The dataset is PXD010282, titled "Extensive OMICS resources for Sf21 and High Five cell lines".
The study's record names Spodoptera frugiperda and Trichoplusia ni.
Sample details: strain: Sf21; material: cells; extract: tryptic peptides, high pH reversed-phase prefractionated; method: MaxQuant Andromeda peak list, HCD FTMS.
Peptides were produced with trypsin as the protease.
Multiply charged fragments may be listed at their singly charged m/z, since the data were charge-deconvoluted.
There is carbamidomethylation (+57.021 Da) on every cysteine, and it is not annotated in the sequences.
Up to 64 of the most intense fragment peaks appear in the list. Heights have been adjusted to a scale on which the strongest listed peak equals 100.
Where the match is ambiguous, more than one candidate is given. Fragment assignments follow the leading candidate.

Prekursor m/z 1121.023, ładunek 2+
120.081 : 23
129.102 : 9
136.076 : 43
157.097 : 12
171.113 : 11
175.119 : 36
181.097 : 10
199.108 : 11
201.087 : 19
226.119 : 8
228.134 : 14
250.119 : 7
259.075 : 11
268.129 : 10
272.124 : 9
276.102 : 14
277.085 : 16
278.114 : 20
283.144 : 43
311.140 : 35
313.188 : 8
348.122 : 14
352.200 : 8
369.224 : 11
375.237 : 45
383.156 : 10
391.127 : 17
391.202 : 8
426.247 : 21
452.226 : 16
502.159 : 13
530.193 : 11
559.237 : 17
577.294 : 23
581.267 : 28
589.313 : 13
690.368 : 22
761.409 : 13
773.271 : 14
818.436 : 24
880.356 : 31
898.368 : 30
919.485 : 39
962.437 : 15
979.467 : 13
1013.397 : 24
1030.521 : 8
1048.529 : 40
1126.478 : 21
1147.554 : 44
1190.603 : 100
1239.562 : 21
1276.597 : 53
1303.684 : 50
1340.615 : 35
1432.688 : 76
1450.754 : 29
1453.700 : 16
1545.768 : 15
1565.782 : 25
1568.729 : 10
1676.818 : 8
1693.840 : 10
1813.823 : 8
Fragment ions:
y1 +R 175.119
y3 +SL 375.237
y5 +SD 577.294
y7 +AL 761.409
y8 +G 818.436
y9 +T 919.485
y10 +E 1048.529
y12 +AA 1190.603
y13 +L 1303.684
y14 +F 1450.754
y15 +D 1565.782
y16 +Q 1693.840
b2 +EA 201.087
b3 +A 272.124
y10-18 1030.521
y16-17 1676.818
b4-18 383.156
b5-18 530.193
b7-18 773.271
internal-AEM(ox) 348.122
internal-M(ox)QD 391.127
Imm-F 120.081
Possible peptides:
1. EAAEM(ox)QDFLAAETGALSDSLR - 0.99
Modified residues: oxidation on M5 | Formula: C93H149N25O37S | Calculated mass: 2240.0267 Da | Observed mass: 2240.031 Da | Order not shown by the fragments: E1-A2, E4-M5, A15-L16, S17-D18, S19-L20